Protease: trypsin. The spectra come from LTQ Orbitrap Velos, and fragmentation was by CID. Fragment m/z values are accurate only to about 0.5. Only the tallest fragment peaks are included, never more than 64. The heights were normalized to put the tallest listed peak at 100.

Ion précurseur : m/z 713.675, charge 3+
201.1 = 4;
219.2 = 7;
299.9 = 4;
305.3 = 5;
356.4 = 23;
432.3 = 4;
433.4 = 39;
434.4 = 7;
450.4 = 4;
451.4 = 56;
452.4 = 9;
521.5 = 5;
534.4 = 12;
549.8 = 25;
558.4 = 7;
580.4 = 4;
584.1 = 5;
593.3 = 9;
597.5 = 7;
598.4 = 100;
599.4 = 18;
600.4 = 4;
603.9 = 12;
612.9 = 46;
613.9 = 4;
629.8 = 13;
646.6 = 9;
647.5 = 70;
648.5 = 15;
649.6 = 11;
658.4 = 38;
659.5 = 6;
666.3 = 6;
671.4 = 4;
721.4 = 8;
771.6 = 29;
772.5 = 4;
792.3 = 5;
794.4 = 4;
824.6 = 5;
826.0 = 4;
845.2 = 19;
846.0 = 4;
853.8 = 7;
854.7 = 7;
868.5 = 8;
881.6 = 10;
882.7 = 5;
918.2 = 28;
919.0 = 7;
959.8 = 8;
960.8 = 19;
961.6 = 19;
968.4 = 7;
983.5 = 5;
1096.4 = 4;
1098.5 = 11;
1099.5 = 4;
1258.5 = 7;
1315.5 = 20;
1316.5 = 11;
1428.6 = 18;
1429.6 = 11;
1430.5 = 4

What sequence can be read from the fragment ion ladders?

The precursor's neutral mass is 2138.003 Da, given m/z 713.675 and charge 3+.

Stepping through the y ions from the C-terminus, beginning from water plus a proton (19.018):
y1 451.4: +432.4 = K(+304.21)
y2 598.4: +147.0 = maybe F, or M(+15.99)
y4 824.6: +226.2 = possibly E + P, or L/I + L/I
y5 881.6: +57.0 = G
From the last y ion to the whole peptide (MH+): 1257.4 = an unread stretch

b ladder, read from the N-terminal end, beginning with a proton (1.007):
b1 433.4: +432.4 = Q with the terminal +304.21
b2 593.3: +159.9 = C(+57.02)
b3 721.4: +128.1 = Q
b4 868.5: +147.1 = maybe F, or M(+15.99)
b5 983.5: +115.0 = D
b6 1098.5: +115.0 = D
b7 1258.5: +160.0 = C(+57.02)
b8 1315.5: +57.0 = G
b9 1428.6: +113.1 = L/I
Delta mass, final b ion to full peptide (MH+ minus water): 692.4 = an unread stretch

The complement of y 598.4 lies 113.0 from b 1428.6: L/I

That gives (itraq8)-QC(cam)Q[gap 147.1]DDC(cam)GLL[gap 147.0]K(itraq8); these steps do not settle the rest. L is written for L/I.

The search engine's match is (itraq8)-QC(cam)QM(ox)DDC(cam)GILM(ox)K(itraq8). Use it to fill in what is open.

The gap of 147.1 is M(ox), calculated 147.035.
The gap of 147.0 is M(ox), calculated 147.035.
The peptide's calculated mass is 2138.009 Da.

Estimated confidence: 99%
Fragment matches: {"598.4": "y(2)+", "451.4": "y(1)+", "433.4": "b(1)+", "658.4": "b(8)++", "771.6": "b(10)++", "549.8": "b(6)++", "356.4": "y(3)++", "1315.5": "b(8)+", "845.2": "b(11)++ or y(11)-H2O++", "1428.6": "b(9)+", "599.4": "y(2)+ iso1", "629.8": "b(7)++", "1316.5": "b(8)+ iso1", "1098.5": "b(6)+", "1429.6": "b(9)+ iso1", "881.6": "y(5)+", "452.4": "y(1)+ iso1", "593.3": "b(2)+", "868.5": "b(4)+", "721.4": "b(3)+", "1258.5": "b(7)+", "853.8": "y(11)++", "983.5": "b(5)+", "882.7": "y(5)+ iso1", "521.5": "y(6)++", "824.6": "y(4)+", "1099.5": "b(6)+ iso1", "299.9": "y(2)++", "580.4": "y(2)-H2O+"}